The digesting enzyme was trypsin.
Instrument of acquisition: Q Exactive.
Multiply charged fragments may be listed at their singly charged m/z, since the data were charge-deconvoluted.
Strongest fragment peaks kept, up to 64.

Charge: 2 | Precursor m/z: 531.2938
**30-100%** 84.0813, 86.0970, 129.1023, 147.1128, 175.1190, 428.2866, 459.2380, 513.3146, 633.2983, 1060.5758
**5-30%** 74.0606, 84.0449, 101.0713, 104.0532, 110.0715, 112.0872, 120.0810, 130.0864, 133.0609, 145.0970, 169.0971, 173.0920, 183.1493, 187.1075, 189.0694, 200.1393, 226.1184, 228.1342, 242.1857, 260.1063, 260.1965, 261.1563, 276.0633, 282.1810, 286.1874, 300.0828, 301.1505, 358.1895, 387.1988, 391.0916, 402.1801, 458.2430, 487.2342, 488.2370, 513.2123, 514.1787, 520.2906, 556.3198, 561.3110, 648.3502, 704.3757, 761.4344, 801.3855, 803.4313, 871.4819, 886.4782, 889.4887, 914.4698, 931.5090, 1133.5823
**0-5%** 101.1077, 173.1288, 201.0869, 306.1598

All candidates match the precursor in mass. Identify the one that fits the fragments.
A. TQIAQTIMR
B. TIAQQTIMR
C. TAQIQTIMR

C, TAQIQTIMR.

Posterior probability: 0.95
Assigned peaks: y1 at 175.1190, y2 at 306.1598, y4 at 520.2906, y5 at 648.3502, y6 at 761.4344, y7 at 889.4887, b2 at 173.0920, b3 at 301.1505, y7-H2O at 871.4819, a1 at 74.0606, a2 at 145.0970, immonium Q-NH3 at 84.0449, immonium L/I at 86.0970, immonium Q at 101.0713, immonium M at 104.0532, immonium R-NH3 at 112.0872